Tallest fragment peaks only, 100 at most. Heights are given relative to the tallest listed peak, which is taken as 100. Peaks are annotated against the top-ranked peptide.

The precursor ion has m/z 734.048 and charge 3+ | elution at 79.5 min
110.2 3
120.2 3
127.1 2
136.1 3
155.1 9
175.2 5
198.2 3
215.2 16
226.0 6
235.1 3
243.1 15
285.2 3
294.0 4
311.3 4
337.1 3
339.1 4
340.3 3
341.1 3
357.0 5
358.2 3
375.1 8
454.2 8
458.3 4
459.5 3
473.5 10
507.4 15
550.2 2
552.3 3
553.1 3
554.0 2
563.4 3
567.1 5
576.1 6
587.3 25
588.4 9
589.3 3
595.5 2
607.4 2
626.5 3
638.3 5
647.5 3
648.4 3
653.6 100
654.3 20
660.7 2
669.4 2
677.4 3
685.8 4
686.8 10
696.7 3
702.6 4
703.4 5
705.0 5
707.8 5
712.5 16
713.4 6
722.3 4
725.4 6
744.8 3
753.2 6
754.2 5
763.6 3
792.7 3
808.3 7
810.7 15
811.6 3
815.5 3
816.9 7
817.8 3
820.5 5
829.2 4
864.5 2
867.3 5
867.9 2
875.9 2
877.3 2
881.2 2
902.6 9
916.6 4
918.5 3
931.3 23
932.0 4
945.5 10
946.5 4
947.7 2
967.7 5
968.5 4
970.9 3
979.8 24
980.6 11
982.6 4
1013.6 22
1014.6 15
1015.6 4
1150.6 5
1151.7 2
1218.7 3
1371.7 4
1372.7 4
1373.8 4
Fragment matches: 175.2 -> y1, 375.1 -> y3, 587.3 -> y5, 815.5 -> y7, 507.4 -> y9^2+, 1150.6 -> y10, 810.7 -> y14^2+, 902.6 -> y16^2+, 931.3 -> y17^2+, 979.8 -> y18^2+, 653.6 -> y18^3+, 243.1 -> b2, 215.2 -> a2, 1013.6 -> y9 or b19^2+, 588.4 -> y5 isotope, 1151.7 -> y10 isotope
What it could be:
1) IEPGALDQLLHPTIDPDAER: secure, 99%
PTMs: none
Formula: C96H154N26O33
Calculated mass: 2199.1172 Da
Matched intensity: 44%
Cleavages seen: 10 of 19
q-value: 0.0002
Order not shown by the fragments: I1-E2, A5-L6, D7-L10, P12-T13, I14-D15, P16-D17, A18-E19

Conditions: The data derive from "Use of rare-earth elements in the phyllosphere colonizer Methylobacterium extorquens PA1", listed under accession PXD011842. Origin (species): Methylorubrum extorquens PA1. Conditions of this sample: strain: PA1; material: bacterial cells. The digestion used trypsin. Instrument: Orbitrap Fusion (fragmentation by HCD). Fragment tolerance: 0.5 m/z.